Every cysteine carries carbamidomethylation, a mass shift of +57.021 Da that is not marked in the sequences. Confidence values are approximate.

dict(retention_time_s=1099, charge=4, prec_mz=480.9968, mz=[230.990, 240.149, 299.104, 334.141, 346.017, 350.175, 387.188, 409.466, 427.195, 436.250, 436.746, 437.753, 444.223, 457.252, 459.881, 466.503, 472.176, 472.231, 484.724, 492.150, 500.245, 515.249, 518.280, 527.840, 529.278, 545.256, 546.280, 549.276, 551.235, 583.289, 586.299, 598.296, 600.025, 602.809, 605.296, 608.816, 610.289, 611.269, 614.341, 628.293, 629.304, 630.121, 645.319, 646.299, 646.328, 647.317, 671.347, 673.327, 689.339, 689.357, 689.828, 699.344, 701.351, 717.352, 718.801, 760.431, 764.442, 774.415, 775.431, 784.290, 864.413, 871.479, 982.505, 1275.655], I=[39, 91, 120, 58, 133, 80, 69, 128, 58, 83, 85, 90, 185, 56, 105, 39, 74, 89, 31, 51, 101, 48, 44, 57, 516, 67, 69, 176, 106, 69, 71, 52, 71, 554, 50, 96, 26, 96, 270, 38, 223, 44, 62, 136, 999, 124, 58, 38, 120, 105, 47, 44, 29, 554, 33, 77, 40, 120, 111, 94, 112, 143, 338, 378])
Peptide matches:
  RTGETTAFGEPKPGPYGR (prob. 0.90)
Calculated mass: 1919.9490 Da | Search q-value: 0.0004 | Protein: WW domain-containing protein (CHLRE_09g408700v5, A0A2K3DFH5) | Position in protein: 128-145 | Species: Chlamydomonas reinhardtii
Annotation:
240.149 → b(2)-H2O
334.141 → int(FGE)
350.175 → b(7)-H2O 2+
427.195 → b(4)-NH3
436.250 → y(8) 2+
444.223 → b(4)
529.278 → y(10) 2+
549.276 → y(5)
602.809 → y(11) 2+
628.293 → b(6)-H2O
629.304 → y(6)-NH3
646.328 → b(6)
689.357 → a(7)
699.344 → b(7)-H2O
717.352 → b(7)
774.415 → y(7)
864.413 → b(8)
871.479 → y(8)
982.505 → y(9)-H2O
1275.655 → b(12)

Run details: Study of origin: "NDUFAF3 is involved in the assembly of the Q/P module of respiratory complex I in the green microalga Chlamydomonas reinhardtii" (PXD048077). The sample was prepared from Chlamydomonas reinhardtii. Experimental condition: material: purified mitochondria; extract: immunoprecipitation eluate. Protease: trypsin. Instrument: Q Exactive.